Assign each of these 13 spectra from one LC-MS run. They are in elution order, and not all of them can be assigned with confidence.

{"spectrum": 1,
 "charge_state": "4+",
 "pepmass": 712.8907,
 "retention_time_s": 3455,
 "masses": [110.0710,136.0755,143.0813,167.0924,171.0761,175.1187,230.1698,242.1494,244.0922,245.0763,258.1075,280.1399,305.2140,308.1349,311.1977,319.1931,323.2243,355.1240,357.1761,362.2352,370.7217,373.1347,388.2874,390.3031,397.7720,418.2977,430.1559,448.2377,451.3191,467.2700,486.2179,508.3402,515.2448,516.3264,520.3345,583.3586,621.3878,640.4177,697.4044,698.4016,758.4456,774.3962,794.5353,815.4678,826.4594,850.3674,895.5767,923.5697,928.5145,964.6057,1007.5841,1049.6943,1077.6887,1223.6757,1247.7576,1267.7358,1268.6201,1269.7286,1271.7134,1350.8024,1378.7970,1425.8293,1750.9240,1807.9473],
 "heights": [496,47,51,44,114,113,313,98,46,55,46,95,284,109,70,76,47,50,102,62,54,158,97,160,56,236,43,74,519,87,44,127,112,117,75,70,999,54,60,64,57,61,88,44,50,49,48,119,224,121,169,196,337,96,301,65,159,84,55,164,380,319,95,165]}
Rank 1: [TMTpro]-GK[TMTpro]P[Oxidation]GLP[Oxidation]GMP[Oxidation]GSDGLP[Oxidation]GHP[Oxidation]GK[TMTpro] - 70%
Annotated peaks:
mz,ion
621.3878,y3
451.3191,y1
110.0710,imm(H)
1378.7970,b8
1077.6887,b5
1247.7576,b7
305.2140,intact tag
928.5145,y6
1049.6943,a5
1807.9473,b13
1350.8024,a8
373.1347,internal P[Oxidation]GSD
508.3402,y2
964.6057,b4
171.0761,internal P[Oxidation]G
308.1349,internal P[Oxidation]GH
1750.9240,b12
794.5353,b2
311.1977,y3^2+
362.2352,b1
758.4456,y4
397.7720,b2^2+
143.0813,internal P[Oxidation]G-CO
258.1075,internal P[Oxidation]GS
815.4678,y5
430.1559,internal P[Oxidation]GSDG

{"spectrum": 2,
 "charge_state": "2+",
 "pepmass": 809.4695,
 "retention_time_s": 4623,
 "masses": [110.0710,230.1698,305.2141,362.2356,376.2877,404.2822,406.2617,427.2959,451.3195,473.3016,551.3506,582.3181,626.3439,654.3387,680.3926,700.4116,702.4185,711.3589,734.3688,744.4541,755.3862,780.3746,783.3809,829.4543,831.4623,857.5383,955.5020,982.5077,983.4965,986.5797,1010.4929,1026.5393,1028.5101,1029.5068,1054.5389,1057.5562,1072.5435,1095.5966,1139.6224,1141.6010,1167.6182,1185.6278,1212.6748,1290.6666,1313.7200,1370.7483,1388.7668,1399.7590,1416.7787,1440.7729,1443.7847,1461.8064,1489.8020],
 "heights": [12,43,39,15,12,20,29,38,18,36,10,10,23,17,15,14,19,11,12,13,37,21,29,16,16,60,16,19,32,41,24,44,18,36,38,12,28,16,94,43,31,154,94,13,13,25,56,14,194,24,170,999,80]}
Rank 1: [TMTpro]-TPEELSAIK[TMTpro] and a sodium ion in place of a proton (+21.982 Da), position not fixed by the fragments - 40%
Annotated peaks:
mz,ion
1212.6748,y8
1139.6224,a8
1026.5393,a7
305.2141,intact tag
1054.5389,b7
755.3862,a4
983.4965,b6
1167.6182,b8
406.2617,b1
783.3809,b4
626.3439,a3
451.3195,y1
654.3387,b3
955.5020,a6

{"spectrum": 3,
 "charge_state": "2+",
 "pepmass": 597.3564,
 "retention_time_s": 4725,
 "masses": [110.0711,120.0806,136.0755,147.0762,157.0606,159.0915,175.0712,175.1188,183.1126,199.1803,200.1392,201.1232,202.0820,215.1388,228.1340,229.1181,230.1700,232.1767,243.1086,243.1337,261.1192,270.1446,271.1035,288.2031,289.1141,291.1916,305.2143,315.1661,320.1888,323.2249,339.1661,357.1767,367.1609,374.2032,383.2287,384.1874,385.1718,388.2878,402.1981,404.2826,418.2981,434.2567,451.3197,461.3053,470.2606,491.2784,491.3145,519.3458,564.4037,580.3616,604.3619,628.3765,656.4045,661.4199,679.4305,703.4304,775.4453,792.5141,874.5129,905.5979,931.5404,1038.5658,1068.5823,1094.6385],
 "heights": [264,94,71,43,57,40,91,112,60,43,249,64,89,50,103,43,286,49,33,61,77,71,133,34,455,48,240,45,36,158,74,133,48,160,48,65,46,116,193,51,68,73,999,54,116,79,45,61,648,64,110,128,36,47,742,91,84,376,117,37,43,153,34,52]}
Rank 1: SSNLLDLK[TMTpro] - 99%
Elemental formula: C46[13C]7H93N11[15N]2O17
Mass error: -0.5 ppm
Matched intensity: 60%
Species: Mus musculus
Annotated peaks:
mz,ion
451.3197,y1
679.4305,y3
564.4037,y2
289.1141,b3
792.5141,y4
200.1392,internal NL-CO
305.2143,intact tag
402.1981,b4
374.2032,a4
271.1035,b3-H2O
228.1340,internal NL
175.0712,b2
202.0820,internal SN
261.1192,a3
384.1874,b4-H2O
201.1232,internal LD-CO
157.0606,b2-H2O
661.4199,y3-H2O
385.1718,b4-NH3
315.1661,internal SNL
229.1181,internal LD
147.0762,a2
905.5979,y5

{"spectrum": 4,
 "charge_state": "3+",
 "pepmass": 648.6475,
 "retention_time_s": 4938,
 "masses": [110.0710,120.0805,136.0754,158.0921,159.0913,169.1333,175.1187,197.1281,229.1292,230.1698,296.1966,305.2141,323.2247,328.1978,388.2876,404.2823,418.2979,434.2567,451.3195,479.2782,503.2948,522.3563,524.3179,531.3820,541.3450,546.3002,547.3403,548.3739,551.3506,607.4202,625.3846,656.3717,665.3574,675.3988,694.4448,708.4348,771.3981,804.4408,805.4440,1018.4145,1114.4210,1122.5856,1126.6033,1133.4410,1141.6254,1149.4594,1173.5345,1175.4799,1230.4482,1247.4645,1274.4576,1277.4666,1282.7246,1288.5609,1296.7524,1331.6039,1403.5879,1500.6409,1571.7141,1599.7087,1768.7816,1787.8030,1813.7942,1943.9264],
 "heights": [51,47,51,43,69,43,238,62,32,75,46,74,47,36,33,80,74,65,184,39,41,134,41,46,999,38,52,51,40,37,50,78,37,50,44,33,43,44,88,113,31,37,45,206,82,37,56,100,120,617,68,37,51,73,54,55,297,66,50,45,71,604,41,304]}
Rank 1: [TMTpro]-SSWLEEDDDPVVAR and a sodium ion in place of a proton (+21.982 Da), position not fixed by the fragments - 90%
Species: Mus musculus
Annotated peaks:
mz,ion
541.3450,y5
1943.9264,prec
1403.5879,b9
175.1187,y1
656.3717,y6
305.2141,intact tag
1288.5609,b8
159.0913,imm(W)
1500.6409,b10
1173.5345,b7
1571.7141,a11
296.1966,internal PVV
1599.7087,b11
771.3981,y7
158.0921,y1-NH3
524.3179,y5-NH3
479.2782,b2
1149.4594,y10-NH3
665.3574,b3
328.1978,y3-NH3
229.1292,y2-NH3

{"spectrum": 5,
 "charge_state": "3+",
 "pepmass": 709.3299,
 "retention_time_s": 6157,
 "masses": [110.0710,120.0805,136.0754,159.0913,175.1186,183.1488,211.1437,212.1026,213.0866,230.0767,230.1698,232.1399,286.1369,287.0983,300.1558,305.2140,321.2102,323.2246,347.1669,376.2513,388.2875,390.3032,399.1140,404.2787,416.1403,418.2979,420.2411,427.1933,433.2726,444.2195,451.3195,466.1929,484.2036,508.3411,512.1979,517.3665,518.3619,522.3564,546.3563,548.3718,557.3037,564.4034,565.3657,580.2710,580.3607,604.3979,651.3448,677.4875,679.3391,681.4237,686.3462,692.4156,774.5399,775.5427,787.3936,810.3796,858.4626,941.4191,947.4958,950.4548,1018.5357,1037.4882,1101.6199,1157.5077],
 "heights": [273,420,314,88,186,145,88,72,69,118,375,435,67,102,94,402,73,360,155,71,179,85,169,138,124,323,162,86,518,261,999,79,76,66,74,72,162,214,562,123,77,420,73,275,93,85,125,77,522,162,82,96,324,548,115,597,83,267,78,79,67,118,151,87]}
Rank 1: [TMTpro]-DC[Carbamidomethyl]VMMFSYTELPN[Deamidated]GR isolated at M+1 - 90%
Elemental formula: C85[13C]7H142N20[15N]2O29S3
Matched intensity: 37%
Species: Mus musculus
Annotated peaks:
mz,ion
810.3796,b4
679.3391,b3
232.1399,y2
120.0805,imm(F)
305.2140,intact tag
136.0754,imm(Y)
580.2710,b2
941.4191,b5
444.2195,y4
175.1186,y1
420.2411,b1
347.1669,y3
651.3448,a3
1037.4882,y9
787.3936,y7
1157.5077,b7-H2O
427.1933,y4-NH3
686.3462,y6
950.4548,y8
557.3037,y5

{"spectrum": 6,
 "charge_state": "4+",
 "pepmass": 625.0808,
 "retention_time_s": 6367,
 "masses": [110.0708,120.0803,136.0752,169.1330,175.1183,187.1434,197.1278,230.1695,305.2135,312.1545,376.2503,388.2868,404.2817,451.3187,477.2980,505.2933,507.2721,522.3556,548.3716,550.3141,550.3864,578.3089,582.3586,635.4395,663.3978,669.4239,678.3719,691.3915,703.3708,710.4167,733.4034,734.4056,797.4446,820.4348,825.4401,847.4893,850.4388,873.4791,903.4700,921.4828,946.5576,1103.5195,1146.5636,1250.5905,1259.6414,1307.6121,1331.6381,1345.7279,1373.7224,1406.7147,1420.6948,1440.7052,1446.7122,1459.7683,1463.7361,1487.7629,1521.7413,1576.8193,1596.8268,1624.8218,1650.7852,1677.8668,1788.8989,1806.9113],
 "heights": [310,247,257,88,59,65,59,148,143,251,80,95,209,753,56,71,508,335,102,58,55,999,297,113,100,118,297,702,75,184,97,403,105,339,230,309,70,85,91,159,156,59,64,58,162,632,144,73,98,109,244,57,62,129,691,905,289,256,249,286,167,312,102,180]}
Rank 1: no reliable match

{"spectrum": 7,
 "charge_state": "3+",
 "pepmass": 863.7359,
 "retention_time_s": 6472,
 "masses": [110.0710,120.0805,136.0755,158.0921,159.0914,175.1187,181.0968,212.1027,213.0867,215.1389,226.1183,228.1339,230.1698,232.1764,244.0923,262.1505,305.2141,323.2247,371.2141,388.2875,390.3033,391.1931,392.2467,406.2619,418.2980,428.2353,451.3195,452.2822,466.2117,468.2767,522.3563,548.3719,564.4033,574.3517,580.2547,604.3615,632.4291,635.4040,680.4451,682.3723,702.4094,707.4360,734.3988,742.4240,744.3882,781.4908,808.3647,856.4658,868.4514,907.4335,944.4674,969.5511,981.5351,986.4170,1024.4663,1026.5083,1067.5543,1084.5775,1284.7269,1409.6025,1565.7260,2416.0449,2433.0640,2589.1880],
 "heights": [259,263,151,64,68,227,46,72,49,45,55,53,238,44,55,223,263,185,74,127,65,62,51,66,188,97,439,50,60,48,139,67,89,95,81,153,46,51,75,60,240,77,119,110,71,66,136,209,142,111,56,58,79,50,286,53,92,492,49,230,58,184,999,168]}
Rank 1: [TMTpro]-FYEAELEELDFQGATEESR and a sodium ion in place of a proton (+21.982 Da), position not fixed by the fragments - 40%
Annotated peaks:
mz,ion
1024.4663,y9
305.2141,intact tag
120.0805,imm(F)
175.1187,y1
262.1505,y2
2589.1880,prec
136.0755,imm(Y)
744.3882,b3
158.0921,y1-NH3
391.1931,y3
1565.7260,b10
944.4674,b5
452.2822,b1

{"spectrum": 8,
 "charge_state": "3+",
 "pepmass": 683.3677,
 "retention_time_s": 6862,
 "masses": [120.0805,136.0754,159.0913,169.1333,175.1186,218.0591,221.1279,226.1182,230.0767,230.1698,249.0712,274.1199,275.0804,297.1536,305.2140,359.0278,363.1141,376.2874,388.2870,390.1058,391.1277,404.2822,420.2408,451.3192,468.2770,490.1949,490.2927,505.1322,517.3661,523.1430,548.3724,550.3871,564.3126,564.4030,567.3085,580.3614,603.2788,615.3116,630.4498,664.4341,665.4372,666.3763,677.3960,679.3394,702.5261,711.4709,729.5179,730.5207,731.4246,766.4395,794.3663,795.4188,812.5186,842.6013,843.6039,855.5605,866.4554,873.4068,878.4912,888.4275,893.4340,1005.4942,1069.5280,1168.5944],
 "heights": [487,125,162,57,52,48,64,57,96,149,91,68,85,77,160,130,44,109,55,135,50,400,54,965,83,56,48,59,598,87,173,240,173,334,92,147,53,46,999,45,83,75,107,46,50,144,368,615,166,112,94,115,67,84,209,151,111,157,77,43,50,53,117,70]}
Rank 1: VNEM[Oxidation]IIGGGMAFTFLK[TMTpro] - 90%
Elemental formula: C87[13C]7H151N19[15N]2O25S2
Mass error: +0.3 ppm
Matched intensity: 23%
Species: Mus musculus
Annotated peaks:
mz,ion
451.3192,y1
120.0805,imm(F)
564.4030,y2
305.2140,intact tag
711.4709,y3
812.5186,y4
490.1949,b4
603.2788,b5
391.1277,internal NEM[Oxidation]

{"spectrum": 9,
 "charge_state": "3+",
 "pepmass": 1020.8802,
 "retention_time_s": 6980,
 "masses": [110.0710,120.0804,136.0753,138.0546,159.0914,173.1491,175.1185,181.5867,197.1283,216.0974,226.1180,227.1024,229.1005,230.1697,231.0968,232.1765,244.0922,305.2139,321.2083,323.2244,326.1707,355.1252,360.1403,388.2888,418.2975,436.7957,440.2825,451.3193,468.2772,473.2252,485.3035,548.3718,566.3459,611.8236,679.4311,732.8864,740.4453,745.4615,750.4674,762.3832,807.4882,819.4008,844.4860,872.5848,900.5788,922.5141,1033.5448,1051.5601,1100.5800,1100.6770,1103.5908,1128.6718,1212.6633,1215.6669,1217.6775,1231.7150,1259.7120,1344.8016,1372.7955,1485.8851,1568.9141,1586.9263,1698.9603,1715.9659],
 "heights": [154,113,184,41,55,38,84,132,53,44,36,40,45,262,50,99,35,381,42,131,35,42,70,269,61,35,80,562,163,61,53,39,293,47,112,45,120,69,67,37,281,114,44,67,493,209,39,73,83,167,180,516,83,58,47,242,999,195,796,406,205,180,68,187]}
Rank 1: [TMTpro]-YK[TMTpro]PMMIITEYMEN[Deamidated]GALDK[TMTpro] - 90%
Elemental formula: C119[13C]21H225N23[15N]6O39S3
Mass error: -0.5 ppm
Matched intensity: 72%
Species: Mus musculus
Annotated peaks:
mz,ion
1259.7120,b5
1372.7955,b6
451.3193,y1
1128.6718,b4
900.5788,b2
1485.8851,b7
305.2139,intact tag
566.3459,y2
807.4882,y5
1231.7150,a5
922.5141,y6
1568.9141,b8-H2O
1344.8016,a6
1715.9659,b9
136.0753,imm(Y)
1586.9263,b8
1100.6770,a4
468.2772,b1
679.4311,y3
440.2825,a1
1051.5601,y7
360.1403,internal PMM
872.5848,a2
750.4674,y4
473.2252,internal PMMI
231.0968,internal TE
229.1005,internal PM
1033.5448,y7-H2O
244.0922,internal N[Deamidated]GA

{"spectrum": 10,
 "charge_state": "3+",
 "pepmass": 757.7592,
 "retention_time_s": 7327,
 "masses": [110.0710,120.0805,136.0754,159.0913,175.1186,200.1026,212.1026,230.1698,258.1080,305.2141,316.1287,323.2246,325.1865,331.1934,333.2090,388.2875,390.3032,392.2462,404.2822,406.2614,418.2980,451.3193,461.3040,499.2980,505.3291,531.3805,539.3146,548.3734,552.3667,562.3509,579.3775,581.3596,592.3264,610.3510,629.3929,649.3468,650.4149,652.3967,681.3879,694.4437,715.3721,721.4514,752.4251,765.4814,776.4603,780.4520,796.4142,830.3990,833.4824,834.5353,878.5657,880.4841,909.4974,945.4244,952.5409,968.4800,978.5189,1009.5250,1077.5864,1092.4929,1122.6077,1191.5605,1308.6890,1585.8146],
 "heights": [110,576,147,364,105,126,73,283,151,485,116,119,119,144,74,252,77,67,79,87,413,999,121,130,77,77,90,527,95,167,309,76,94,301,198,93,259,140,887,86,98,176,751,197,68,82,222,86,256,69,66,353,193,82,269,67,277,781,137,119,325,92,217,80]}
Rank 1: [TMTpro]-SFAAAQELWELAAQK[TMTpro] - 99%
Elemental formula: C92[13C]14H165N21[15N]4O29
Mass error: +0.1 ppm
Matched intensity: 55%
Species: Mus musculus
Annotated peaks:
mz,ion
451.3193,y1
681.3879,b4
1009.5250,b7
752.4251,b5
120.0805,imm(F)
305.2141,intact tag
159.0913,imm(W)
880.4841,b6
1122.6077,b8
579.3775,y2
610.3510,b3
650.4149,y3
1308.6890,b9
721.4514,y4
562.3509,y2-NH3
258.1080,internal QE
200.1026,internal AQ
316.1287,internal WE
539.3146,b2
834.5353,y5
392.2462,b1

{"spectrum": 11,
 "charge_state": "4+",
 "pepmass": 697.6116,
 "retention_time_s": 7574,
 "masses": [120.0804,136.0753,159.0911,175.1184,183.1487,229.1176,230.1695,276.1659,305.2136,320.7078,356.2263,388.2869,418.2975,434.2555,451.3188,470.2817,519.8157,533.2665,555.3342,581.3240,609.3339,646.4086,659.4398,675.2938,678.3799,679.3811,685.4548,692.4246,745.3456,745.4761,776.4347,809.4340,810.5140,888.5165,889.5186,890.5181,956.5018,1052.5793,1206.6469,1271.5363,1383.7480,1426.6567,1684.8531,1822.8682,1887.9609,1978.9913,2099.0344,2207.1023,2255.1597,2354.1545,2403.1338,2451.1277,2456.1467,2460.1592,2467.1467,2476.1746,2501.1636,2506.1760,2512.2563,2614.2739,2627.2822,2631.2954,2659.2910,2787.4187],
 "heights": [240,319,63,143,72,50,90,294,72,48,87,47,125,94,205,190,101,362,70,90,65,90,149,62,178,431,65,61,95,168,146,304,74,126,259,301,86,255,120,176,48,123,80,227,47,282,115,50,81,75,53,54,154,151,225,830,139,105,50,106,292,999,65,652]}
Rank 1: [TMTpro]-EFLDFFWDIAK[TMTpro]PDQETR with a sodium ion in place of a proton (+21.982 Da); the site is not settled - 90%
Species: Mus musculus
Annotated peaks:
mz,ion
2787.4187,prec
533.2665,y4
809.4340,b4
276.1659,y2
1978.9913,y13
120.0804,imm(F)
175.1184,y1
1426.6567,b8
745.3456,y6
434.2555,b1
581.3240,b2
956.5018,b5
2255.1597,b13
1684.8531,y11
2354.1545,y16
305.2136,intact tag
159.0911,imm(W)
2207.1023,y15
2512.2563,b15

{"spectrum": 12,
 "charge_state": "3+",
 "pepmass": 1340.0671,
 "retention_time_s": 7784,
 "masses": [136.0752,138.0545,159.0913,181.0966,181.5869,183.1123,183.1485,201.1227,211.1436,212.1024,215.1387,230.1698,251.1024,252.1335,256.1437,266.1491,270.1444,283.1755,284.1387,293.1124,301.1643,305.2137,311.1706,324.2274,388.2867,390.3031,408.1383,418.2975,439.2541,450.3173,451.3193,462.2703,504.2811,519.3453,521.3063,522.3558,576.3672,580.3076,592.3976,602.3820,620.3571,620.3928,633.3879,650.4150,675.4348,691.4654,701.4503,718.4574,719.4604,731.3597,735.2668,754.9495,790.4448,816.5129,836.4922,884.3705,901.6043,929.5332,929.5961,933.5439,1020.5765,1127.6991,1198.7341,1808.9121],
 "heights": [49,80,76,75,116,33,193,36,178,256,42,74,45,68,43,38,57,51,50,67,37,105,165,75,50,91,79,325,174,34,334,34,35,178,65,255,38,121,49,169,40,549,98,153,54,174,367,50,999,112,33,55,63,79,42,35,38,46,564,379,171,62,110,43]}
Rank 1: [TMTpro]-ITTVPLPTAPNVPIIDYEVSISGEWSPWQAK[TMTpro] isolated at M+1 - 90%
Elemental formula: C175[13C]14H292N38[15N]4O53
Matched intensity: 86%
Species: Mus musculus
Annotated peaks:
mz,ion
719.4604,b4
929.5961,b6
620.3928,b3
933.5439,y5
701.4503,b4-H2O
451.3193,y1
418.2975,b1
212.1024,internal PN
522.3558,y2
183.1485,internal PL-CO
211.1436,internal PL
519.3453,b2
691.4654,a4
439.2541,internal PIID
1020.5765,y6
602.3820,b3-H2O
311.1706,internal PNV
650.4150,y3
580.3076,internal PTAPNV
731.3597,internal PIIDYE
1198.7341,b9
305.2137,intact tag
633.3879,y3-NH3
390.3031,a1
816.5129,b5
408.1383,internal DYE
159.0913,imm(W)
324.2274,internal PII
252.1335,internal PTA-H2O
293.1124,internal YE
521.3063,internal PNVPI
1127.6991,b8
270.1444,internal PTA
284.1387,internal PW
592.3976,a3
136.0752,imm(Y)
256.1437,internal PW-CO
836.4922,y4
901.6043,a6
201.1227,internal TV
183.1123,internal TV-H2O

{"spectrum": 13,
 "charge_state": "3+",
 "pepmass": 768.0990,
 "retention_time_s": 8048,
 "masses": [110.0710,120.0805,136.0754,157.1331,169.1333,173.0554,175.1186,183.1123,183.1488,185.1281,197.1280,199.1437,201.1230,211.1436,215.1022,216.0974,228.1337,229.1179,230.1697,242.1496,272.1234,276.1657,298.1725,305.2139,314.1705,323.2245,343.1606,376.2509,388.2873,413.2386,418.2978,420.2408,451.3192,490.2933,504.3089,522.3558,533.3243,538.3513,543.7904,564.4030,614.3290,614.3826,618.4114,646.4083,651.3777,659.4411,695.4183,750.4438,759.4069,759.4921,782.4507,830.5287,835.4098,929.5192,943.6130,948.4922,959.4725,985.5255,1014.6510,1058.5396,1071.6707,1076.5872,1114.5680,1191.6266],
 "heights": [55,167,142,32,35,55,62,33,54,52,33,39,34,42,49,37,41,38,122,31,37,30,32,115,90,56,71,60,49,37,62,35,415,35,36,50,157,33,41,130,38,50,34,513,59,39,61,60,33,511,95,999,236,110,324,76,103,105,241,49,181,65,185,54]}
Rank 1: [TMTpro]-LDLLALAGVDVVVLDSSQGN - 90%
Elemental formula: C95[13C]7H173N23[15N]2O34
Mass error: -0.0 ppm
Matched intensity: 54%
Species: Mus musculus
Annotated peaks:
mz,ion
830.5287,b5
646.4083,b3
759.4921,b4
943.6130,b6
1014.6510,b7
1071.6707,b8
533.3243,b2
305.2139,intact tag
314.1705,internal VDV
343.1606,internal AGVD
418.2978,b1
173.0554,y2-NH3
185.1281,internal LA
215.1022,internal VD
228.1337,internal AGV
199.1437,internal VV
229.1179,internal DL
272.1234,internal GVD
216.0974,internal SQ
413.2386,internal DLLA
618.4114,a3
201.1230,internal DL-CO
157.1331,internal LA-CO
242.1496,internal LAG

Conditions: The sample is from Mus musculus. The sample: material: chondrocytes; extract: total protein (unenriched); fraction: 01. The peptides result from digestion with trypsin. Instrument = Orbitrap Fusion Lumos.